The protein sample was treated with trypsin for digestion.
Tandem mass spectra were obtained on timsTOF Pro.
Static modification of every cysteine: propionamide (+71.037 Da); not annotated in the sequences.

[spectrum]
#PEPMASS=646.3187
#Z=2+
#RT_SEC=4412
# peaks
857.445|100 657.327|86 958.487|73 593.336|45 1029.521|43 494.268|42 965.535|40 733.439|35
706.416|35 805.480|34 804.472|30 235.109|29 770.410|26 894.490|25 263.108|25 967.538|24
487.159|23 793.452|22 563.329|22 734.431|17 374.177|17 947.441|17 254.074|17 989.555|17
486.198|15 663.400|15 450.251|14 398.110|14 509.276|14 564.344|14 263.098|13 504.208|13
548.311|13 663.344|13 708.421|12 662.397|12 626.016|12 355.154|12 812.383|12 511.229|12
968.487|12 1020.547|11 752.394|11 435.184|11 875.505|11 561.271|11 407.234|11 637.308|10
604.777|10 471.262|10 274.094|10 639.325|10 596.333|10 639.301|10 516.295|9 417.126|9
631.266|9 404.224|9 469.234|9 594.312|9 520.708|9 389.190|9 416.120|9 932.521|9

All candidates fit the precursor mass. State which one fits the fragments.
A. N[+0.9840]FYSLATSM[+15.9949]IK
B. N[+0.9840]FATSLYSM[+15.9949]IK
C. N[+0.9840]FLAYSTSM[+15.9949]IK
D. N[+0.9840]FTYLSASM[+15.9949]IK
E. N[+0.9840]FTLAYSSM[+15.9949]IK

B, which is N[+0.9840]FATSLYSM[+15.9949]IK. How many b and y ions does each candidate match? 4 for A, 9 for B, 4 for C, 4 for D and 4 for E.

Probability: 98%
Fragment assignments:
- 857.445: y7
- 657.327: y5
- 958.487: y8
- 1029.521: y9
- 494.268: y4
- 706.416: y6-CH4SO
- 235.109: a2
- 770.410: y6
- 894.490: y8-CH4SO
- 263.098: b2
- 504.208: b5-H2O
- 752.394: y6-H2O
- 435.184: b4
- 407.234: y3
- 637.308: p-H2O++
- 639.325: y5-H2O